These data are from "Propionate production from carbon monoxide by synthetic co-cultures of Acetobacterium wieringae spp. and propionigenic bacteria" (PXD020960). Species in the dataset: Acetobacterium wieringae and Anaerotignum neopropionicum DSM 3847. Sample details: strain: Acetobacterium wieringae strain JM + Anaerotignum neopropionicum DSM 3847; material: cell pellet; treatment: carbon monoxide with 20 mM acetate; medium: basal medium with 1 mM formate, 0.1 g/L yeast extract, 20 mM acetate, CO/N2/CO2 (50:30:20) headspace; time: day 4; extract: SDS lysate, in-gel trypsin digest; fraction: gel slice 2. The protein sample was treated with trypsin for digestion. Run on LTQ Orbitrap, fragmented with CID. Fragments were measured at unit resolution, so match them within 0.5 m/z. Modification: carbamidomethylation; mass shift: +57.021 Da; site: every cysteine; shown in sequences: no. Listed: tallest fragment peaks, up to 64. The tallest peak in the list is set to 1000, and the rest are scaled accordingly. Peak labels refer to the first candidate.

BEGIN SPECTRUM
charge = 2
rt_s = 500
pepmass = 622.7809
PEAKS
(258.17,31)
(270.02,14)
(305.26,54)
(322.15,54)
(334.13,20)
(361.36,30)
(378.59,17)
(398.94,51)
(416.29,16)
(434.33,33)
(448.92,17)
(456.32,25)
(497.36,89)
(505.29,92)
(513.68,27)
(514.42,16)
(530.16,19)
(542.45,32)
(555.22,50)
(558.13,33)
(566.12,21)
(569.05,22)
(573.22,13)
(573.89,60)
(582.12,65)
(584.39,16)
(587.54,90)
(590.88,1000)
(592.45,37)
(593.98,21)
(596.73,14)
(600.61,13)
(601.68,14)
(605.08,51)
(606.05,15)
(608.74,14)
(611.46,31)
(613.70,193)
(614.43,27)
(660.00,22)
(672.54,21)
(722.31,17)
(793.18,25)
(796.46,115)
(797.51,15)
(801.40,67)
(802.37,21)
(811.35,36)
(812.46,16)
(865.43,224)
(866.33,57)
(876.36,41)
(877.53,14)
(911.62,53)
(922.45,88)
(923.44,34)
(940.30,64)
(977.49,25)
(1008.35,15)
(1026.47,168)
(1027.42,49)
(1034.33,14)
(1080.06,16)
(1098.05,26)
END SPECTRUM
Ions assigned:
305.26: y(3)
334.13: b(3)
434.33: y(4)
456.32: y(8)++
505.29: y(5)
587.54: y(10)++
613.70: precursor-H2O++
722.31: b(6)-H2O
796.46: y(7)
797.51: y(7) iso1
811.35: b(7)
812.46: b(7) iso1
911.62: y(8)
922.45: b(8)-H2O
940.30: b(8)
1026.47: y(9)
1027.42: y(9) iso1
Best candidate: AM(+15.99)DDYKAETGK
Confidence: confident
Chemical formula: C51H81N13O21S
Theoretical neutral mass: 1243.5391 Da
Matched intensity: 31%
Measured neutral mass: 1243.547 Da